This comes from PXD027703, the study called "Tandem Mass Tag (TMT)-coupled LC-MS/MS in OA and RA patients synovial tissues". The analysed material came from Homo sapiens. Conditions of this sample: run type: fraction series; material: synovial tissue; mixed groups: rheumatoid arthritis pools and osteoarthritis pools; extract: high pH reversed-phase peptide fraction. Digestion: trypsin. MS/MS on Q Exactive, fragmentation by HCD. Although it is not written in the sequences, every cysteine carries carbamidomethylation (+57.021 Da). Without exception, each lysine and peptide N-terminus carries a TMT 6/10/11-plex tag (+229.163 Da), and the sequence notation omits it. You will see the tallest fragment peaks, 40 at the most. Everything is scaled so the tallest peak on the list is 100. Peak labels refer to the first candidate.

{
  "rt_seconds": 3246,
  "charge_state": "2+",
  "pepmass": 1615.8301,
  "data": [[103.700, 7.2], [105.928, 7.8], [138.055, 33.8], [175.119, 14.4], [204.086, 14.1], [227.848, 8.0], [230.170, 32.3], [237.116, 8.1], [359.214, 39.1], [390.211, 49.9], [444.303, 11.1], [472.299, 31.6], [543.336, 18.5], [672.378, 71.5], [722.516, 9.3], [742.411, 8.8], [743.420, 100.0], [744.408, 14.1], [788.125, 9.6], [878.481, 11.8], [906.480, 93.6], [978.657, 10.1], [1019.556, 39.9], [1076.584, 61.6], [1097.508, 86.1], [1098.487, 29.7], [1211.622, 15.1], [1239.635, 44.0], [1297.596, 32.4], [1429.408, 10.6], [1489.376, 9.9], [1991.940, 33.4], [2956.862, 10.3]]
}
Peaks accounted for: 175.12 -> y1 +R | 390.21 -> y3 +SQ | 1097.51 -> y9 | 359.21 -> b1 +E | 472.30 -> b2 +I | 543.34 -> b3 +A | 672.38 -> b4 +E | 743.42 -> b5 +A | 906.48 -> b6 +Y | 1019.56 -> b7 +L | 1076.58 -> b8 +G | 1239.64 -> b9 +Y | 444.30 -> a2 | 878.48 -> a6 | 230.17 -> tag ion
Proposed peptide: EIAEAYLGYPVTNAVITVPAYFNDSQR
P(correct): 0.99
Mods: only the fixed ones
Theoretical neutral mass: 3229.6498 Da
Explained intensity: 72%
Precursor neutral mass: 3229.646 Da